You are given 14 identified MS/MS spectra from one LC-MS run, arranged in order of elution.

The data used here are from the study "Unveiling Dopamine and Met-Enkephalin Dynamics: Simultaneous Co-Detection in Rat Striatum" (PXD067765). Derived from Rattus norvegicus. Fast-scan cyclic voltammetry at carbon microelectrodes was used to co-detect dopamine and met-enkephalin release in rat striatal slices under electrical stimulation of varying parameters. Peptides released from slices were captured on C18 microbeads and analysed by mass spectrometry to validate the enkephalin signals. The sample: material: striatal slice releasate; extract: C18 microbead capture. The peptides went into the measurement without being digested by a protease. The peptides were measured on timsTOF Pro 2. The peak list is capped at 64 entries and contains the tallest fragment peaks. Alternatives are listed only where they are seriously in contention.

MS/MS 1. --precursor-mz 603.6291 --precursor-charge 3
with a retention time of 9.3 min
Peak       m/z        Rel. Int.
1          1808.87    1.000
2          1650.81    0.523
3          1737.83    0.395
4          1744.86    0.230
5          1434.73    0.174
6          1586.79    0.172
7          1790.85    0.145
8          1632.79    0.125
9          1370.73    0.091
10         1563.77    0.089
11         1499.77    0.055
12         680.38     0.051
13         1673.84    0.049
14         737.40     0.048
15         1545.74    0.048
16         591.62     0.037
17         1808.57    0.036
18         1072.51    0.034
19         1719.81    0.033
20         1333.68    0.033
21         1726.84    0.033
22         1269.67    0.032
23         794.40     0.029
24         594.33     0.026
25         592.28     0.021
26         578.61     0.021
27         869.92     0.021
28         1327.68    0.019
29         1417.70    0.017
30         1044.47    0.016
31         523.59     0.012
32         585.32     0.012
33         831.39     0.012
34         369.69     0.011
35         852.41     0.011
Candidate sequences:
1. ASSETM(ox)VRGHGPTRHLG	90%
Theoretical neutral mass: 1807.8748 Da
Protein match: Glial fibrillary acidic protein (Gfap, P47819)
Fragment matches:
m/z 585.32: y11-17^2
m/z 680.38: y6
m/z 737.40: y7
m/z 1333.68: y12
m/z 1370.73: y13-64
m/z 1417.70: y13-17
m/z 1434.73: y13
m/z 1499.77: y14-64
m/z 1545.74: y14-18
m/z 1563.77: y14
m/z 1586.79: y15-64
m/z 1632.79: y15-18
m/z 1650.81: y15
m/z 1673.84: y16-64
m/z 1719.81: y16-18
m/z 1737.83: y16
m/z 1808.87: precursor

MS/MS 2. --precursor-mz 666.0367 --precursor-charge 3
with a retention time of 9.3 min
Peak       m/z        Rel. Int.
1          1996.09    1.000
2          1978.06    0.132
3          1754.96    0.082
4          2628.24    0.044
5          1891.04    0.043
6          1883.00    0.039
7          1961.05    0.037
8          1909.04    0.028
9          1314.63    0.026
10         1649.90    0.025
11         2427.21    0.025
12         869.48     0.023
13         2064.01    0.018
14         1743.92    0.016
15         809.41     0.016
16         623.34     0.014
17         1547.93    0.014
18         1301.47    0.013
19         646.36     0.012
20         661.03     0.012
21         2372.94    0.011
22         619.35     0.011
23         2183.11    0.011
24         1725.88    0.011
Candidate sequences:
1. IQSQFRKFQKKKAGSQS	90%
Theoretical neutral mass: 1995.1014 Da
Protein match: Calmodulin regulator protein PCP4 (Pcp4, P63055)
Fragment matches:
m/z 646.36: b10^2
m/z 869.48: y15-17^2
m/z 1547.93: b12
m/z 1649.90: y14-18
m/z 1754.96: y15
m/z 1883.00: y16
m/z 1891.04: b16
m/z 1996.09: precursor

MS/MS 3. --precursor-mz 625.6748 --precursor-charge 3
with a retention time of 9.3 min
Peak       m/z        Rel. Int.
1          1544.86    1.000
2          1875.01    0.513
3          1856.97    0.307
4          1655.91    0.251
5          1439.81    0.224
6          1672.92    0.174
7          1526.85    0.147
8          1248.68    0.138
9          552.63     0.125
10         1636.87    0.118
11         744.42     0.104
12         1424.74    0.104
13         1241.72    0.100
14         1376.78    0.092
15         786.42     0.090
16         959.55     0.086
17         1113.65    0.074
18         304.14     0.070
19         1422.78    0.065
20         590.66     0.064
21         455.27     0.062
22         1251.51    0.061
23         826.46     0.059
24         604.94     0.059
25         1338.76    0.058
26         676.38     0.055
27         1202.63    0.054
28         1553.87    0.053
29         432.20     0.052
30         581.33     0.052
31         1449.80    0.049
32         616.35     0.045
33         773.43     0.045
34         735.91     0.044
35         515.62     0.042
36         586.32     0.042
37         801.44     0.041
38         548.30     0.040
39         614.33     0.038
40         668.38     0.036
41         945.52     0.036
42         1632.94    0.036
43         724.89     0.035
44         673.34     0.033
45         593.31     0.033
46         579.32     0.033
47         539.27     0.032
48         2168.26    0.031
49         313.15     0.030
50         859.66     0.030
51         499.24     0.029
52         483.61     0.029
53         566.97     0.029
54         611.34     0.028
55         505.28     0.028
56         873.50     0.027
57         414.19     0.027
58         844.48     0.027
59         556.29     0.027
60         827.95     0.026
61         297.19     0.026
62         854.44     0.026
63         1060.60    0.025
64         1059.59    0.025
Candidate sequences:
1. TTQPAKTSTSKAKIQPTS	99%
Theoretical neutral mass: 1874.0109 Da
Protein match: Microtubule-associated protein 4 (Map4, Q5M7W5)
Fragment matches:
m/z 297.19: int PAK
m/z 304.14: y3
m/z 313.15: b3-18
m/z 414.19: y4-18
m/z 432.20: y4
m/z 499.24: b5
m/z 515.62: y15^3
m/z 586.32: int PAKTST
m/z 593.31: b12-17^2
m/z 744.42: y7
m/z 786.42: b15^2
m/z 826.46: b16-17^2
m/z 827.95: y16-18^2
m/z 959.55: y9
m/z 1060.60: y10
m/z 1202.63: b12
m/z 1248.68: y12
m/z 1376.78: y13
m/z 1526.85: y15-18
m/z 1544.86: y15
m/z 1553.87: b15-18
m/z 1655.91: y16-17
m/z 1672.92: y16
m/z 1875.01: precursor

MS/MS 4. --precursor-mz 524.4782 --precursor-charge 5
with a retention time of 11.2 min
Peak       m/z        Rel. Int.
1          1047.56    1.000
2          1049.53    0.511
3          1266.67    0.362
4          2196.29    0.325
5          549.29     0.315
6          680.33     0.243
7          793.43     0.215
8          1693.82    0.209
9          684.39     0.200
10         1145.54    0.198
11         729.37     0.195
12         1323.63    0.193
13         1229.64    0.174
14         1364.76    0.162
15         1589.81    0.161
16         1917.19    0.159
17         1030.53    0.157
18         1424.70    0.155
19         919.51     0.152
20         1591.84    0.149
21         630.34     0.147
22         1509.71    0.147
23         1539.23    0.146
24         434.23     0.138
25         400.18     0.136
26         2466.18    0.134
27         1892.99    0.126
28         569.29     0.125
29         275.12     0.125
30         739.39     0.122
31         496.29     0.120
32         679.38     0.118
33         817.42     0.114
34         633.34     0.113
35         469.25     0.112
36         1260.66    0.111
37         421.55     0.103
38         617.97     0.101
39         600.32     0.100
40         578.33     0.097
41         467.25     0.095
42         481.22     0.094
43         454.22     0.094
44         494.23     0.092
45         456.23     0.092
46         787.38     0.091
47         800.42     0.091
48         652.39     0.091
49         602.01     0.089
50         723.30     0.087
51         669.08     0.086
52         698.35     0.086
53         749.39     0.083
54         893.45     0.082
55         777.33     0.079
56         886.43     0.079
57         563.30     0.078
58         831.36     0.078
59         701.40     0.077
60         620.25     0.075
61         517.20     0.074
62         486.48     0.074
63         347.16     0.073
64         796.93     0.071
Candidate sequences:
1. NIHHKPGGGQVEVKSEKLDFKDR	90%
Theoretical neutral mass: 2617.3725 Da
Fragment matches:
m/z 563.30: b11^2
m/z 569.29: y9^2
m/z 630.34: b5
m/z 633.34: y10^2
m/z 680.33: y5
m/z 793.43: y6
m/z 796.93: y13^2
m/z 1364.76: y11

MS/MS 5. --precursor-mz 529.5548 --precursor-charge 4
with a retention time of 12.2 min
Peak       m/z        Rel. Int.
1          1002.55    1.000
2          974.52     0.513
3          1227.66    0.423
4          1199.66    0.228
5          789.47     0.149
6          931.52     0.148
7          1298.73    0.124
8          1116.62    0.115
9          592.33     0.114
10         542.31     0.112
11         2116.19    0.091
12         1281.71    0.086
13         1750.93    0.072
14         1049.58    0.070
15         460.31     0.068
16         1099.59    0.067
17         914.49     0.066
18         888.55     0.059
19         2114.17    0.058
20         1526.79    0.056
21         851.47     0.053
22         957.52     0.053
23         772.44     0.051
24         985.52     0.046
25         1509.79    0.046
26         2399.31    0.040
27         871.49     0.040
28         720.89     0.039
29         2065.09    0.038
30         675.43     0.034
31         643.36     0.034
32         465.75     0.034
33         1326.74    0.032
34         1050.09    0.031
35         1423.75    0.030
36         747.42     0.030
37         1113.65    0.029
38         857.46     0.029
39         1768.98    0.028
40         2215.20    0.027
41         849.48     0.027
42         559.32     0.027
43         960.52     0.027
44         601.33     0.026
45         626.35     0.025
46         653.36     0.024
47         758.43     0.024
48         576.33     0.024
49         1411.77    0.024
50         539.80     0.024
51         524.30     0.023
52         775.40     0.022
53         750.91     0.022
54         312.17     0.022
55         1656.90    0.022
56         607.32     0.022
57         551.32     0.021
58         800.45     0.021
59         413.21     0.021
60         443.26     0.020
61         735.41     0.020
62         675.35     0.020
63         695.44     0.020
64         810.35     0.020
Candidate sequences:
1. RAPGPPRAAGAPQVNSKLVTK	90%
Theoretical neutral mass: 2114.2073 Da
Fragment matches:
m/z 443.26: int NSKL
m/z 460.31: y4
m/z 576.33: b6
m/z 675.43: y6
m/z 720.89: b15^2
m/z 772.44: y7-17
m/z 789.47: y7
m/z 857.46: b9-17
m/z 888.55: y8
m/z 914.49: b10-17
m/z 931.52: b10
m/z 985.52: b11-17
m/z 1002.55: b11
m/z 1099.59: b12
m/z 1113.65: y10
m/z 1199.66: a13
m/z 1227.66: b13
m/z 1298.73: a14
m/z 1326.74: b14
m/z 1423.75: b15-17
m/z 1509.79: b16-18
m/z 1750.93: b18-18
m/z 1768.98: b18

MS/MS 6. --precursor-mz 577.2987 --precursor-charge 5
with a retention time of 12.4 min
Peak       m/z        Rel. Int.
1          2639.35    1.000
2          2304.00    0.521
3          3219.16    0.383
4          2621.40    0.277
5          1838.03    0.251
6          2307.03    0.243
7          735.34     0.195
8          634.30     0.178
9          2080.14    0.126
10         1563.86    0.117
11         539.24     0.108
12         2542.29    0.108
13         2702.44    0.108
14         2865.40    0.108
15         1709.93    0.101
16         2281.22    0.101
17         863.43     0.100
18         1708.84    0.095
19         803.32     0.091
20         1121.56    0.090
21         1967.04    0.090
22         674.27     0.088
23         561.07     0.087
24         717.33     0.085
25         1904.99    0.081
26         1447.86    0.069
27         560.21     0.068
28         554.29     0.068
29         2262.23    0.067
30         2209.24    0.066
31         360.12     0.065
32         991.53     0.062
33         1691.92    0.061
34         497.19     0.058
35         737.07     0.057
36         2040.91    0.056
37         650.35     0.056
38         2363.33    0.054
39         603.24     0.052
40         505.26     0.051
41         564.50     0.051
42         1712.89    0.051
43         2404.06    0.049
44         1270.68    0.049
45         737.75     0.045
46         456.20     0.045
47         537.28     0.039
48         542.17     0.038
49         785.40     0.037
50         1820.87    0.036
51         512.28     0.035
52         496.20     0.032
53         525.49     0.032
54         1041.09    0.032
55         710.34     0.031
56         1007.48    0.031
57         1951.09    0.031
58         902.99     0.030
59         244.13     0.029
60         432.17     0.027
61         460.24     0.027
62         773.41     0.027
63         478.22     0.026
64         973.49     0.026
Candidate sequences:
1. DKPDM(ox)AEIEKFDKSKLKKTETQEK	99%
Theoretical neutral mass: 2881.4743 Da
Protein match: Thymosin beta-4 (Tmsb4x, P62329)
Fragment matches:
m/z 244.13: b2
m/z 360.12: int PDM(ox)
m/z 456.20: b4
m/z 460.24: int KTET
m/z 478.22: int FDKS
m/z 505.26: y4
m/z 539.24: b5-64
m/z 554.29: y23^5
m/z 560.21: int PDM(ox)AE
m/z 564.50: precursor-64^5
m/z 603.24: b5
m/z 634.30: y5
m/z 674.27: b6
m/z 717.33: y6-18
m/z 735.34: y6
m/z 737.07: y18^3
m/z 773.41: y13-17^2
m/z 803.32: b7
m/z 863.43: y7
m/z 991.53: y8
m/z 1447.86: y12
m/z 1691.92: y14-18
m/z 1709.93: y14
m/z 1838.03: y15
m/z 1967.04: y16
m/z 2080.14: y17
m/z 2209.24: y18
m/z 2262.23: y19-18
m/z 2542.29: y21
m/z 2621.40: y22-18
m/z 2639.35: y22

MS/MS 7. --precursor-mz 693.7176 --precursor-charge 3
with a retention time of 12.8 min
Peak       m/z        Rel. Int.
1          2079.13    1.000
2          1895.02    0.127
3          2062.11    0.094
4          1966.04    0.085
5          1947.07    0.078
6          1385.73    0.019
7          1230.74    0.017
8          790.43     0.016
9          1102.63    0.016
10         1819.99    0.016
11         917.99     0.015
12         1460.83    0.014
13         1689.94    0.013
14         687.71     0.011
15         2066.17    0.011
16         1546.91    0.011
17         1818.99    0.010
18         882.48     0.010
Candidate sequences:
1. IASFDKAKLKKTETQEKN	90%
Theoretical neutral mass: 2078.1372 Da
Fragment matches:
m/z 687.71: precursor-18^3
m/z 1102.63: b10
m/z 1230.74: b11
m/z 1460.83: b13
m/z 1689.94: b15
m/z 1818.99: b16
m/z 1819.99: b16+i
m/z 1895.02: y16
m/z 1947.07: b17
m/z 1966.04: y17
m/z 2079.13: precursor

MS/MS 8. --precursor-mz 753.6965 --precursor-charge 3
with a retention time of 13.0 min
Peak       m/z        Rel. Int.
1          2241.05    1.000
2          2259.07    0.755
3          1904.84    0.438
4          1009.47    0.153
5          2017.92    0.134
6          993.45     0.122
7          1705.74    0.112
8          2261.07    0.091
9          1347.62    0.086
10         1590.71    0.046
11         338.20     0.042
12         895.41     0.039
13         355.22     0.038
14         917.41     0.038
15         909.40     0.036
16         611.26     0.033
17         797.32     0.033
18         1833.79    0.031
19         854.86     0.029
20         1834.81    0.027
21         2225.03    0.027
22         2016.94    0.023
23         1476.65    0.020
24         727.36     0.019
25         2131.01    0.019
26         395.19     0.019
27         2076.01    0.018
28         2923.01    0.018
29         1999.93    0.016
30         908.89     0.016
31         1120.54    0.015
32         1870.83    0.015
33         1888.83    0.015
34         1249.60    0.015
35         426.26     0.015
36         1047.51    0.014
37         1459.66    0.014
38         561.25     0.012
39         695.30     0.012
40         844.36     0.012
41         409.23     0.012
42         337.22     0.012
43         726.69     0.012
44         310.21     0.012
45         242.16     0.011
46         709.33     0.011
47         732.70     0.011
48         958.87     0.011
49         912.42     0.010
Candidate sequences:
1. QLIAQDNEPEKPVADSETKM(ox)	99%
Theoretical neutral mass: 2258.0736 Da
Protein match: Excitatory amino acid transporter 1 (Slc1a3, P24942)
Fragment matches:
m/z 242.16: b2
m/z 337.22: b3-18
m/z 338.20: b3-17
m/z 355.22: b3
m/z 395.19: y3
m/z 409.23: b4-17
m/z 426.26: b4
m/z 561.25: y10^2
m/z 611.26: y5
m/z 797.32: y7
m/z 844.36: y15-18^2
m/z 895.41: b8-17
m/z 908.89: y16-17^2
m/z 912.42: b8
m/z 917.41: y16^2
m/z 993.45: y9
m/z 1009.47: b9
m/z 1047.51: b19^2
m/z 1120.54: b10-18
m/z 1249.60: b11-17
m/z 1347.62: y12
m/z 1459.66: y13-17
m/z 1476.65: y13
m/z 1590.71: y14
m/z 1705.74: y15
m/z 1833.79: y16
m/z 1834.81: y16+i
m/z 1904.84: y17
m/z 1999.93: y18-18
m/z 2017.92: y18
m/z 2076.01: b19-18
m/z 2131.01: y19
m/z 2259.07: precursor

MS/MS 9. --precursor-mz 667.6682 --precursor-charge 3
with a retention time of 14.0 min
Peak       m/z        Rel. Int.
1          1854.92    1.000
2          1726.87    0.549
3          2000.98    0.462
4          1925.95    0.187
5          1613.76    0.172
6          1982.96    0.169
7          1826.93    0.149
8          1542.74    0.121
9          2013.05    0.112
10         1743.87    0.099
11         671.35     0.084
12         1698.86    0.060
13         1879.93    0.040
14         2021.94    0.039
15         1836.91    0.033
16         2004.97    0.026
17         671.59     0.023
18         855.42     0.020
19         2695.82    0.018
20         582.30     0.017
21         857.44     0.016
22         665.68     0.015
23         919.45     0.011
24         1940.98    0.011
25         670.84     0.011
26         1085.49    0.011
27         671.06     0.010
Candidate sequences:
1. RDQKLSELDDRADALQAG	90%
Theoretical neutral mass: 1999.9923 Da
Fragment matches:
m/z 855.42: b15-17^2
m/z 857.44: b7
m/z 919.45: b16-17^2
m/z 1542.74: b13
m/z 1613.76: b14
m/z 1698.86: a15
m/z 1726.87: b15
m/z 1826.93: a16
m/z 1836.91: b16-18
m/z 1854.92: b16
m/z 1925.95: b17
m/z 2000.98: precursor

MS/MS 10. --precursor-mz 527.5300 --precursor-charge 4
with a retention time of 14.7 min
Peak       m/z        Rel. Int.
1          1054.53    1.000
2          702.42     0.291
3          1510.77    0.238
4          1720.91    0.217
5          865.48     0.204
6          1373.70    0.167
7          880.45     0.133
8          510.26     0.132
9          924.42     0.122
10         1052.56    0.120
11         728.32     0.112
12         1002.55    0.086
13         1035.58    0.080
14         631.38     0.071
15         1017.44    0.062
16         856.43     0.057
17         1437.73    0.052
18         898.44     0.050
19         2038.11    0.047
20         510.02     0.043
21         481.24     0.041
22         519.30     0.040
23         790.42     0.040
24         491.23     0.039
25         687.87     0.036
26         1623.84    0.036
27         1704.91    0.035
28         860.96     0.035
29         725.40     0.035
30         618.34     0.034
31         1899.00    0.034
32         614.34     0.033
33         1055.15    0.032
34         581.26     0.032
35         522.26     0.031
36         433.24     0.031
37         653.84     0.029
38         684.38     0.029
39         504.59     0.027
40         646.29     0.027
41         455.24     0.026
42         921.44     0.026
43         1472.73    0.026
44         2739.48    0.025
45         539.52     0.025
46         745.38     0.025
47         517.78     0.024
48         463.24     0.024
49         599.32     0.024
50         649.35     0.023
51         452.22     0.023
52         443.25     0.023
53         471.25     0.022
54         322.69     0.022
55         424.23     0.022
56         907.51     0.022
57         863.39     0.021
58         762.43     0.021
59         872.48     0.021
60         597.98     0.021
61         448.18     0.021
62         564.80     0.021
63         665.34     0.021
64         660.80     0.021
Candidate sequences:
1. APFAPLHGGGSLHYALSRKAG	90%
Theoretical neutral mass: 2106.1123 Da
Protein match: Neurofilament heavy polypeptide (Nefh, P16884)
Fragment matches:
m/z 424.23: y8-18^2
m/z 433.24: y8^2
m/z 597.98: y18^3
m/z 614.34: y6-17
m/z 631.38: y6
m/z 702.42: y7
m/z 860.96: y17^2
m/z 865.48: y8
m/z 1002.55: y9
m/z 1373.70: y14
m/z 1510.77: y15
m/z 1623.84: y16
m/z 1720.91: y17

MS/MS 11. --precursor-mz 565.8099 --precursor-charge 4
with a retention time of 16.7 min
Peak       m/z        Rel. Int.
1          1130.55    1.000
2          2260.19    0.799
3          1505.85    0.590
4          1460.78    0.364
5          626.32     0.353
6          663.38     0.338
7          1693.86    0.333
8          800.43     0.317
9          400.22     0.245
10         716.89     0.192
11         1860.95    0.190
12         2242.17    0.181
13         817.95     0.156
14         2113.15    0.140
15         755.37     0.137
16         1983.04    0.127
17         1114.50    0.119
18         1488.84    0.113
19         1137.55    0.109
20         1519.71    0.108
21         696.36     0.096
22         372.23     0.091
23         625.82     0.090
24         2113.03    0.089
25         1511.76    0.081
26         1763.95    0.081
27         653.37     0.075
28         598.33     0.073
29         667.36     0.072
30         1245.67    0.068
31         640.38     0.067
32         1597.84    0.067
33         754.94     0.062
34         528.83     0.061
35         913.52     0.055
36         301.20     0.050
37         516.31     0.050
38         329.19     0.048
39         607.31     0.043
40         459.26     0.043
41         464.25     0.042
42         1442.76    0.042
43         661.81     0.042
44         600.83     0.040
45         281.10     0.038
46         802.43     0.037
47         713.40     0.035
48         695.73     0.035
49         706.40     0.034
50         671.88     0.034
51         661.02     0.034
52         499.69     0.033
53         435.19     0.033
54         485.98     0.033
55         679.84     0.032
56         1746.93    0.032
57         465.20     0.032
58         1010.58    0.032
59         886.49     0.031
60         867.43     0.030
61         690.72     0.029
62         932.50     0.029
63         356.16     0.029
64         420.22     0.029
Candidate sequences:
1. RTAAPEEPERLPLHVRFLE	99%
Theoretical neutral mass: 2259.2124 Da
Protein match: SH3 and multiple ankyrin repeat domains protein 1 (Shank1, Q9WV48)
Fragment matches:
m/z 301.20: a3
m/z 329.19: b3
m/z 372.23: a4
m/z 400.22: b4
m/z 598.33: a6
m/z 625.82: b11^2
m/z 626.32: b6
m/z 640.38: y10^2
m/z 663.38: y5
m/z 667.36: b17^3
m/z 696.36: y11-17^2
m/z 755.37: b7
m/z 800.43: y6
m/z 817.95: y13^2
m/z 913.52: y7
m/z 1010.58: y8
m/z 1137.55: b10
m/z 1442.76: b13-18
m/z 1460.78: b13
m/z 1488.84: y12-17
m/z 1505.85: y12
m/z 1597.84: b14
m/z 1746.93: y14-17
m/z 1763.95: y14
m/z 1860.95: y15
m/z 1983.04: b17-17
m/z 2113.15: b18
m/z 2260.19: precursor

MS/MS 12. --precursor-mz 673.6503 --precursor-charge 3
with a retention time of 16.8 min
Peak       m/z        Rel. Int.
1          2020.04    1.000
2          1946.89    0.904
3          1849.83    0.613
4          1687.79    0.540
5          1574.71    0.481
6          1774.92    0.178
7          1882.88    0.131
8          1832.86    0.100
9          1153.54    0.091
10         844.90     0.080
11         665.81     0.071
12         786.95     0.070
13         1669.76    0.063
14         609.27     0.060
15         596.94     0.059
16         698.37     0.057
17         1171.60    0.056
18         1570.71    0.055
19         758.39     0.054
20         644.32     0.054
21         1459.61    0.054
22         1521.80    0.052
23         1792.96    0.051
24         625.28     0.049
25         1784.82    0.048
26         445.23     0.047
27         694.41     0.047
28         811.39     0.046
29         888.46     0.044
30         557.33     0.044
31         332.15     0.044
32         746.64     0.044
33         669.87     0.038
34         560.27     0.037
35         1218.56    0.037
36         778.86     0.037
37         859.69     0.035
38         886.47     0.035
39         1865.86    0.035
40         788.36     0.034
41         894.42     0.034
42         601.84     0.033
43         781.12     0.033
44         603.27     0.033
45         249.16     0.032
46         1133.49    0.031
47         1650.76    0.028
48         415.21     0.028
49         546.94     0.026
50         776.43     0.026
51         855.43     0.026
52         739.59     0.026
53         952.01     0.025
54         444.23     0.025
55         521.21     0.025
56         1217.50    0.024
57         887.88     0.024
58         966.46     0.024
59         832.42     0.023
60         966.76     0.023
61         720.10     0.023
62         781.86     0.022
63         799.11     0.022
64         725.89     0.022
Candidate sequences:
1. APYIDELSDEQHRM(ox)SLV	90%
Theoretical neutral mass: 2017.9415 Da
Protein match: Reticulon-1 (Rtn1, Q64548)
Fragment matches:
m/z 332.15: b3
m/z 445.23: b4
m/z 521.21: int YIDE
m/z 557.33: y5-64
m/z 560.27: b5
m/z 609.27: y10^2
m/z 665.81: y11^2
m/z 758.39: y6
m/z 778.86: y13-18^2
m/z 886.47: y7
m/z 1133.49: b10
m/z 1153.54: y10-64
m/z 1217.50: y10
m/z 1459.61: y12
m/z 1574.71: y13
m/z 1669.76: y14-18
m/z 1687.79: y14
m/z 1832.86: y15-18

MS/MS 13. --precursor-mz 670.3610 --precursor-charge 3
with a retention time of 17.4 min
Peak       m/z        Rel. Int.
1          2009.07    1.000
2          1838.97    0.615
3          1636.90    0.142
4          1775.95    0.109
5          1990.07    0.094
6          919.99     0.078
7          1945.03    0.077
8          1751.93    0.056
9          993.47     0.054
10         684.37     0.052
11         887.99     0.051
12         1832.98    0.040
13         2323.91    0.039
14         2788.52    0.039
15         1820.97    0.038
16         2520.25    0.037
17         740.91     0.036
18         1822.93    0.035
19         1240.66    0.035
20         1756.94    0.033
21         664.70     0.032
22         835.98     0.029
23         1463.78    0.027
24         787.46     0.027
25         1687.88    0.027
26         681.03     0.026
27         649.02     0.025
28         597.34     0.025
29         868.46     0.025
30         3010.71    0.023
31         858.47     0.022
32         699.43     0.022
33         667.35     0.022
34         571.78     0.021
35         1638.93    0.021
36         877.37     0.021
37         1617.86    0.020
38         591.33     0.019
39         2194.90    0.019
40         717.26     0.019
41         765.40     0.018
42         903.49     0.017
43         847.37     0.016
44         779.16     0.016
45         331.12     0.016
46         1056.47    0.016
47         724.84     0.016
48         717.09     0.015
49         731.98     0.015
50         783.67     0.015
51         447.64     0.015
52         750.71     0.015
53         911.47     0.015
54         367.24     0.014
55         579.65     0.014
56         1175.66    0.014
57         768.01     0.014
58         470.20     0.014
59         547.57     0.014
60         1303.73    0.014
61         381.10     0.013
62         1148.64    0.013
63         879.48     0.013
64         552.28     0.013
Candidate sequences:
1. AVSDGVIKVFNDM(ox)KVRKS	90%
Theoretical neutral mass: 2008.0775 Da
Fragment matches:
m/z 664.70: precursor-17^3
m/z 684.37: y11^2
m/z 740.91: y12^2
m/z 879.48: y7
m/z 887.99: y16-64^2
m/z 911.47: y16-17^2
m/z 919.99: y16^2
m/z 1175.66: y10-64
m/z 1303.73: y11-64
m/z 1463.78: y12-17
m/z 1636.90: y14
m/z 1751.93: y15
m/z 1775.95: b16
m/z 1820.97: y16-18
m/z 1838.97: y16
m/z 2009.07: precursor

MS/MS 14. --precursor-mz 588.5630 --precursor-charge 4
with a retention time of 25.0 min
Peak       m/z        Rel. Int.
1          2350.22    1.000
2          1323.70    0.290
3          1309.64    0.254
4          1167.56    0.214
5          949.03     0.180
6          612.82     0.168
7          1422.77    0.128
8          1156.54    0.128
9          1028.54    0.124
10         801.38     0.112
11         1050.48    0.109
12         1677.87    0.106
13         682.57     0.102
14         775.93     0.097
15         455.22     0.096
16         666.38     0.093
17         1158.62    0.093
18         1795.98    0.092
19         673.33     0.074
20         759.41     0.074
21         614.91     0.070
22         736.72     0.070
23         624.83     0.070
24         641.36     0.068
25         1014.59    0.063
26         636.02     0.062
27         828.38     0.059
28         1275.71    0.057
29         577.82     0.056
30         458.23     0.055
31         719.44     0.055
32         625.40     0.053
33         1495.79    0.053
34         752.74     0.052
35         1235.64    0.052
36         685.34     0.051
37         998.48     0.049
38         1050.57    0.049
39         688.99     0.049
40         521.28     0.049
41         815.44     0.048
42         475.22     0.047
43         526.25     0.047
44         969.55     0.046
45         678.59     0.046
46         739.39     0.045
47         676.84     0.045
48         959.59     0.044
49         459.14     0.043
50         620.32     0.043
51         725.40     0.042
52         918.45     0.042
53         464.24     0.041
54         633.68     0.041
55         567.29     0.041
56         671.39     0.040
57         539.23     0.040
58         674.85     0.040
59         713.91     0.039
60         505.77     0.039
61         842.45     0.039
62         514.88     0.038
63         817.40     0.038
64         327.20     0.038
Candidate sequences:
1. PSAQAAFQKVVAGVASALAHKYH	90%
Theoretical neutral mass: 2350.2546 Da
Fragment matches:
m/z 327.20: int VVAG
m/z 455.22: b5
m/z 505.77: b10-18^2
m/z 526.25: b6
m/z 612.82: y12^2
m/z 673.33: b7
m/z 775.93: y15^2
m/z 801.38: b8
m/z 949.03: y18^2
m/z 1028.54: b10
m/z 1323.70: y13
m/z 1422.77: y14
m/z 1495.79: b16-17